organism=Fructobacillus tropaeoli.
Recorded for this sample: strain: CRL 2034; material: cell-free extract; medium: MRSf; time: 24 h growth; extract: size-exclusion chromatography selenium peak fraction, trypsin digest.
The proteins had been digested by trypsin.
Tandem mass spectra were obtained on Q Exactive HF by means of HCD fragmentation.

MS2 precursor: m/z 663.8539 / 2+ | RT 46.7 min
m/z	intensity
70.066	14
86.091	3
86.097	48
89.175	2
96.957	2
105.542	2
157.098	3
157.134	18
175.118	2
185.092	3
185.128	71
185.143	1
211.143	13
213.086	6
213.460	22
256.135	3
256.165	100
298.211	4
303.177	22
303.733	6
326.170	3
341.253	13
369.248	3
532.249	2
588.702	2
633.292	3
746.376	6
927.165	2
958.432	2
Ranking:
* IAALPDLTNDQR (99%)
Molecular formula: C56H95N17O20
Protein match: Exopolysaccharide export protein/domain GumC/Wzc1 (GumC) (R53137_KAKDMLNK_00104, A0ABN9YNG7)
Residues: 2201-2212
Neutral mass: 1325.693 Da
Order taken from the database: I1-A2, P5-D6, N9-D10
Assigned peaks:
mz,ion
256.165,b3
185.128,b2
86.097,imm. L/I
303.177,y2
157.134,a2
70.066,imm. P
211.143,int(LP)
341.253,a4
746.376,y6
213.086,int(PD)
633.292,y5
369.248,b4
185.092,int(PD-CO)
326.170,int(LPD)
532.249,y4
175.118,y1